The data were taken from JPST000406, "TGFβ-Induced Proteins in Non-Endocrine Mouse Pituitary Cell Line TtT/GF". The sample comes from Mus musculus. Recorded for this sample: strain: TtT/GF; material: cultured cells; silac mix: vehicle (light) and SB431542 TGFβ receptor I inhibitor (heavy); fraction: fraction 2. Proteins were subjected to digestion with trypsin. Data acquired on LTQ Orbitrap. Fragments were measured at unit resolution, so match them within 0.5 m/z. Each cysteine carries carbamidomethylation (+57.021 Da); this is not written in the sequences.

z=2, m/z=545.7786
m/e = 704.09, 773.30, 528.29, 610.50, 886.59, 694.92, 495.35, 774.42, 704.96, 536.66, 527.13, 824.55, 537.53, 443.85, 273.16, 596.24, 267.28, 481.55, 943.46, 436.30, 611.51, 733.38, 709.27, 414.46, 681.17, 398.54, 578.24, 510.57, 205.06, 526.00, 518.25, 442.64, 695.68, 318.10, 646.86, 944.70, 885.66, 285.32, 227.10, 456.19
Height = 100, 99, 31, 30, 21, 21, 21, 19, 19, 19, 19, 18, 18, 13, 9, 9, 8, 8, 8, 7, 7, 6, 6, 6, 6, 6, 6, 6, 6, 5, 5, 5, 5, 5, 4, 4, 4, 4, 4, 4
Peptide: FGIYDIDNK[Label:13C(6)] (secure, 99%)
Modified residues: a heavy SILAC label on K9
Mass error: -1.1 ppm
Observed mass: 1089.543 Da
Order not shown by the fragments: N8-K9
Labelled peaks:
267.28 → y2
495.35 → y4
610.50 → y5
773.30 → y6
886.59 → y7
443.85 → y7^2+
943.46 → y8
205.06 → b2
318.10 → b3
596.24 → b5
709.27 → b6
824.55 → b7
578.24 → b5-H2O
536.66 → precursor-H2O^2+
611.51 → y5 isotope
774.42 → y6 isotope